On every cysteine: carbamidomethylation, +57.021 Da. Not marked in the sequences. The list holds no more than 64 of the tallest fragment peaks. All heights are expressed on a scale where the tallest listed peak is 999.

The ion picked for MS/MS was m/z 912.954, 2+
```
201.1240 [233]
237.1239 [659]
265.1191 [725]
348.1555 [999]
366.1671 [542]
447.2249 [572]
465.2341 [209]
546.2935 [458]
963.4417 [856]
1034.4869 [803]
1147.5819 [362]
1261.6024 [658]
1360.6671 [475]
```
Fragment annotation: 201.1240 [y2-NH3], 237.1239 [a2], 265.1191 [b2], 348.1555 [b3-H2O], 366.1671 [b3], 447.2249 [b4-H2O], 465.2341 [b4], 546.2935 [y5], 963.4417 [y9], 1034.4869 [y10], 1261.6024 [y12], 1360.6671 [y13]
Match: TYTVVNLASNSEAEQAK (probable, 90%)
Modifications: none; Molecular formula: C77H125N21O30; Share of listed intensity explained: 95%; Neutral mass: 1823.893 Da; Order taken from the database: T1-Y2, N6-L7, S9-E12, A13-K17

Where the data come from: Experimental condition: organism: Thalassiosira pseudonana; strain: CCMP1335; material: whole cells; treatment: cobalt added (no zinc); time: log phase; medium: EDTA-buffered trace metal seawater medium. Cleaved with trypsin. MS used: Q Exactive.